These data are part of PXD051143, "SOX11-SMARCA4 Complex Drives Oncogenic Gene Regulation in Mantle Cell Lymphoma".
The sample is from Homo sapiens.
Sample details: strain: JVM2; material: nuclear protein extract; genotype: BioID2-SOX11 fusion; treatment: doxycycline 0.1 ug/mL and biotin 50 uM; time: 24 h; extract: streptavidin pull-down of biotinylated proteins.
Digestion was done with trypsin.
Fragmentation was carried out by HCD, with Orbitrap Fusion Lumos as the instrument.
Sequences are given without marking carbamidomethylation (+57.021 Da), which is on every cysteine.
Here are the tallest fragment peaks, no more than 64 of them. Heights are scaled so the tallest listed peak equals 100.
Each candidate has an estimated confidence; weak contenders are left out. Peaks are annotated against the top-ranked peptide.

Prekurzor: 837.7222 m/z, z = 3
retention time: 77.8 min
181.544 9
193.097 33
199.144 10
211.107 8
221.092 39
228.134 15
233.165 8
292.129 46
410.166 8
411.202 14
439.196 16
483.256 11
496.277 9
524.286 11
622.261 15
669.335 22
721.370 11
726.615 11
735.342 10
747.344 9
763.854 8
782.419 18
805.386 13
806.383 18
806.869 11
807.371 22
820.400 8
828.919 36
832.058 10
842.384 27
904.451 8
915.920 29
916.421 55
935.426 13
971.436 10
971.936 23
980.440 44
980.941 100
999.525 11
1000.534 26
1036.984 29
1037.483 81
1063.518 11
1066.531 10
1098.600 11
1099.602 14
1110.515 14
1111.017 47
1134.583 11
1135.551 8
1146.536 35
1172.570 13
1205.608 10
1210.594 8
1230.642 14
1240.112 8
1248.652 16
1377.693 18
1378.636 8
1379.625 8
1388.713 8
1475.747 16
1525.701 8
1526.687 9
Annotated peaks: 622.261: y5, 735.342: y6 +L, 806.383: y7 +A, 935.426: y8 +E, 1063.518: y9 +K, 1378.636: y12 +EDA, 1525.701: y13 +F, 806.869: y14++ +S, 842.384: y15++ +A, 915.920: y16++ +F, 980.440: y17++ +E, 1036.984: y18++ +I, 1110.515: y19++ +F, 221.092: b2 +GY, 292.129: b3 +A, 439.196: b4 +F, 971.436: y17-H2O++, 971.936: y17-NH3++, 1037.483: b19-NH3++, 193.097: a2, 411.202: a4, 228.134: internal-LN, 916.421: y16++ isotope, 980.941: y17++ isotope
Possible peptides:
1) GYAFIEFASFEDAKEALNSCNK: 99%
Modified residues: only the fixed ones | Bond coverage: 14 of 21 | Protein: Nucleolin (NCL, P19338) | Location: 524-545 | Protein's organism: Homo sapiens | Measured neutral mass: 2510.145 Da | Stretches of unproven order: G1-Y2, E11-A13, N18-K22